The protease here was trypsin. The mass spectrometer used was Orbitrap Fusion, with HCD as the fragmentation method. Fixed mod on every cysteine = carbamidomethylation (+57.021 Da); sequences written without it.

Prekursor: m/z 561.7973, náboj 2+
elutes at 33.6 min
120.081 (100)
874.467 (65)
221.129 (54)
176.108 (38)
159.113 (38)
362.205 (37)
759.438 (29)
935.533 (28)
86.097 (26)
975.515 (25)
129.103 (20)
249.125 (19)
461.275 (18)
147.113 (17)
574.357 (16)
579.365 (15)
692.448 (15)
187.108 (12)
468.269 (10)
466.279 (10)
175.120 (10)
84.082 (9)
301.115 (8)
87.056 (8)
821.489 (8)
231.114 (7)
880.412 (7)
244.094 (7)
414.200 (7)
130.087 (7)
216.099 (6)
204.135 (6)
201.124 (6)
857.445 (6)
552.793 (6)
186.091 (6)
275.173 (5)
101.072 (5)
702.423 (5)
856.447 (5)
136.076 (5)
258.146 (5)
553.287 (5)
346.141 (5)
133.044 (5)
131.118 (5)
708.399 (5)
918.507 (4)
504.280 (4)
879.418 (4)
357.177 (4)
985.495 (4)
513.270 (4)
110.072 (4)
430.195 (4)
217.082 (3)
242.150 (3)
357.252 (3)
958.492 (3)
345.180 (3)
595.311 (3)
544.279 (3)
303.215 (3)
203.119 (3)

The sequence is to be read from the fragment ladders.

Precursor m/z 561.7973, charge 2+, neutral mass 1121.580 Da.

y ions, from the C-terminus, starting at water plus a proton (19.018):
y1 147.113: +128.095 = K
y2 275.173: +128.060 = Q
y3 362.205: +87.032 = S
y4 461.275: +99.070 = V
y5 574.357: +113.082 = L/I
y6 702.423: +128.066 = Q
y7 759.438: +57.015 = G
y8 874.467: +115.029 = D
y9 975.515: +101.048 = T
Step from the last y ion to MH+: 147.07 = F

The matching sequence is FTDGQLVSQK, which has a calculated mass of 1121.572 Da. The ladders do not distinguish L from I.

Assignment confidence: 99%
Annotation: 84.082 = Imm-K-NH3 | 86.097 = Imm-L/I | 101.072 = Imm-Q | 120.081 = Imm-F | 129.103 = y1-H2O | 130.087 = y1-NH3 | 147.113 = y1 | 159.113 = internal-VS-CO | 187.108 = internal-VS | 216.099 = internal-SQ | 217.082 = internal-TD | 221.129 = a2 | 231.114 = b2-H2O | 242.150 = internal-QL | 249.125 = b2 | 258.146 = y2-NH3 | 275.173 = y2 | 301.115 = internal-DGQ | 345.180 = y3-NH3 | 346.141 = b3-H2O | 362.205 = y3 | 414.200 = internal-DGQL | 461.275 = y4 | 552.793 = precursor-H2O 2+ | 553.287 = precursor-NH3 2+ | 574.357 = y5 | 702.423 = y6 | 759.438 = y7 | 856.447 = y8-H2O | 857.445 = y8-NH3 | 874.467 = y8 | 958.492 = y9-NH3 | 975.515 = y9